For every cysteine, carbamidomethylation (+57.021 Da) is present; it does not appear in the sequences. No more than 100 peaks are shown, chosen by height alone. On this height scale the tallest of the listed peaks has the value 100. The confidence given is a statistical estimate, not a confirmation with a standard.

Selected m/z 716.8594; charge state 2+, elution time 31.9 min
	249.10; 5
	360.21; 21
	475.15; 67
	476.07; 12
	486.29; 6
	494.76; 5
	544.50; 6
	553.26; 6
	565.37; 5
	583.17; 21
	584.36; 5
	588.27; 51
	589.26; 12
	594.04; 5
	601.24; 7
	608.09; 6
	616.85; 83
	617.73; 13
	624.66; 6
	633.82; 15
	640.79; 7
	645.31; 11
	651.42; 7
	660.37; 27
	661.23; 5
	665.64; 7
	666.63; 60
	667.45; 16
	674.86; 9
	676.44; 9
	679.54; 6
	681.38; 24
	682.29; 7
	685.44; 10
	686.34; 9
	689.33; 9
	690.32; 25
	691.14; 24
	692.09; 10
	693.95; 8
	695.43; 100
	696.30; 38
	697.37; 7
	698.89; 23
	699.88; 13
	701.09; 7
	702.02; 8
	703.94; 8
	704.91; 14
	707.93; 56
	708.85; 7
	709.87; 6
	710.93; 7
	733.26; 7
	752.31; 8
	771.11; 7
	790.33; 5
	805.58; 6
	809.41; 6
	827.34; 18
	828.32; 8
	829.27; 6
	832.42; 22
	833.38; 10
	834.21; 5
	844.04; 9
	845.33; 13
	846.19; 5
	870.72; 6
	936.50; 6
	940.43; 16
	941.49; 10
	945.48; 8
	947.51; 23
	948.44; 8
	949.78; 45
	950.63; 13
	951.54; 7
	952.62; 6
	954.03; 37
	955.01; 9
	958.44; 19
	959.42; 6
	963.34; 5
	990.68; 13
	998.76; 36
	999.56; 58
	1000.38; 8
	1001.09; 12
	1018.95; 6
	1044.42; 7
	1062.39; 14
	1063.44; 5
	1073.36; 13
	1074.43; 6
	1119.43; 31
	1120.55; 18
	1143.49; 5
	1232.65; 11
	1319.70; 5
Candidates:
* ISLGDDLMIDNAR 0.99
Modifications: none; Molecular formula: C59H101N17O22S; Monoisotopic mass: 1431.7028 Da; Mass error: +1.0 ppm; Order not shown by the fragments: L7-M8, N11-R13
Peak annotations: 616.85: y11^2 | 475.15: y4 | 707.93: p-H2O^2 | 588.27: y5 | 1119.43: y10 | 660.37: y12^2 | 947.51: y8 | 832.42: y7 | 583.17: b6-H2O | 360.21: y3 | 958.44: b9 | 827.34: b8-H2O | 1120.55: y10+i | 940.43: b9-H2O | 1062.39: y9 | 845.33: b8 | 1073.36: b10 | 476.07: y4+i | 589.26: y5+i | 1232.65: y11 | 941.49: b9-H2O+i | 833.38: y7+i | 948.44: y8+i | 828.32: b8-H2O+i | 1044.42: y9-H2O | 601.24: b6 | 959.42: b9+i | 486.29: b5 | 1074.43: b10+i | 1063.44: y9+i | 846.19: b8+i | 584.36: b6-H2O+i | 1319.70: y12

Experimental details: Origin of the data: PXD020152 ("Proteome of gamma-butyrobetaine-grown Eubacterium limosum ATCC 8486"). Source species: Eubacterium limosum. Peptides were generated by digestion with trypsin. Spectrometer: Orbitrap Fusion. Fragments were measured at unit resolution, so match them within 0.5 m/z.